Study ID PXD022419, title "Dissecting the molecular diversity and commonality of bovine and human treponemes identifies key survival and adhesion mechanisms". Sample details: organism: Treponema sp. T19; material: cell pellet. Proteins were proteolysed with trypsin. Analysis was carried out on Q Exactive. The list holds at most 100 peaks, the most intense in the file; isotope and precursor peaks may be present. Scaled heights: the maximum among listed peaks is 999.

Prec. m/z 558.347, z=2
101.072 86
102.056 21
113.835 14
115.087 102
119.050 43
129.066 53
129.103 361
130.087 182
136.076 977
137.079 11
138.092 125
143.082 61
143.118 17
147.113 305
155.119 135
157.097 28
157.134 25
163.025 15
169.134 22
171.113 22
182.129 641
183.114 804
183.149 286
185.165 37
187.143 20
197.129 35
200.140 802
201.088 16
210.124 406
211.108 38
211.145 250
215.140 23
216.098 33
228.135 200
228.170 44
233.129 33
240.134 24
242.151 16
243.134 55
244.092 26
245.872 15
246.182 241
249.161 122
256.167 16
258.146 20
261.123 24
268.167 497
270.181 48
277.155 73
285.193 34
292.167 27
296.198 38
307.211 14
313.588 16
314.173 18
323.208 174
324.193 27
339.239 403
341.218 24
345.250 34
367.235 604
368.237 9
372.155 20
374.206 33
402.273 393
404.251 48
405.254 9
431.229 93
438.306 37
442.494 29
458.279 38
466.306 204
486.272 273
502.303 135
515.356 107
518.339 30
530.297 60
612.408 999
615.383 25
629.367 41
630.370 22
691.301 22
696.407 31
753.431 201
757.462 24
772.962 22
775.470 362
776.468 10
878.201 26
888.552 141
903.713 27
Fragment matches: 147.113 -> y(1) +K, 246.182 -> y(2) +V, 345.250 -> y(3) +V, 402.273 -> y(4) +G, 515.356 -> y(5) +I, 612.408 -> y(6) +P, 775.470 -> y(7) +Y, 888.552 -> y(8) +I, 228.135 -> b(2) +QV, 341.218 -> b(3) +I, 129.103 -> y(1)-H2O, 130.087 -> y(1)-NH3, 228.170 -> y(2)-H2O, 210.124 -> b(2)-H2O, 211.108 -> b(2)-NH3, 323.208 -> b(3)-H2O, 324.193 -> b(3)-NH3, 486.272 -> b(4)-H2O, 696.407 -> b(6)-H2O, 753.431 -> b(7)-H2O, 101.072 -> a(1), 200.140 -> a(2), 143.118 -> internal IG-CO, 157.097 -> internal GV, 171.113 -> internal IG, 183.149 -> internal PI-CO, 211.145 -> internal PI, 233.129 -> internal YP-CO, 249.161 -> internal IY-CO, 256.167 -> internal GVV, 261.123 -> internal YP, 268.167 -> internal PIG, 270.181 -> internal IGV, 277.155 -> internal IY, 367.235 -> internal PIGV, 374.206 -> internal IYP, 431.229 -> internal YPIG, 466.306 -> internal PIGVV, 136.076 -> immonium Y, 137.079 -> immonium Y 13C, 368.237 -> internal PIGV 13C, 776.468 -> y(7) 13C
Suggested sequence: QVIYPIGVVK
Match probability: 99%
Modified residues: none; Elemental formula: C54H90N12O13; Theoretical neutral mass: 1114.6750 Da; Matched intensity: 71%; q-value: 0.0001; Order not shown by the fragments: Q1-V2